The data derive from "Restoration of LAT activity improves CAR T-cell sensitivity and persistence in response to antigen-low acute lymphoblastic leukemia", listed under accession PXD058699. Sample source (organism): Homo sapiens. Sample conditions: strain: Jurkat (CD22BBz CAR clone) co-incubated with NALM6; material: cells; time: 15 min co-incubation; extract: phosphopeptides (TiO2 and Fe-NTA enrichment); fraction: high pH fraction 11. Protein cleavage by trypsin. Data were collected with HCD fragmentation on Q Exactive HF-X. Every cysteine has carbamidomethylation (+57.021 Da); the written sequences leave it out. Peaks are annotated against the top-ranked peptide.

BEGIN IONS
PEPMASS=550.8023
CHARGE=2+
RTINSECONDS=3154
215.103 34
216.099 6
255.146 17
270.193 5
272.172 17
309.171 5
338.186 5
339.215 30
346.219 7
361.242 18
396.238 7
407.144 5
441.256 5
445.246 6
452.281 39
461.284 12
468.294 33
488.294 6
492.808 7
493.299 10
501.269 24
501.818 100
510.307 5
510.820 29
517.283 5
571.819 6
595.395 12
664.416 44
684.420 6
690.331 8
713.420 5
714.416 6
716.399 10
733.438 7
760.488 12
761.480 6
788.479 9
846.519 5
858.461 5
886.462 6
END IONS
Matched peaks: 272.172 -> y2 +PR; 468.294 -> y4 +PV; 664.416 -> y6 +PV; 270.193 -> b2 +RL; 255.146 -> y2-NH3; 733.438 -> y7-H3PO4; 846.519 -> y8-H3PO4; 339.215 -> b3-H3PO4; 501.818 -> precursor-H3PO4++
Suggested sequence: RLS[Phospho]PVPVPR
Confidence in the match: very high, 99%
Modified residues: phosphorylation on S3 | Chemical formula: C46H82N15O14P | Explained intensity: 45% | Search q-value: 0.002 | Protein match: RNA-binding protein Raly (RALY, Q9UKM9) | Location: 133-141 | Measured neutral mass: 1099.590 Da | Order not fixed by the main ion series: R1-L2, P4-V5, P6-V7, P8-R9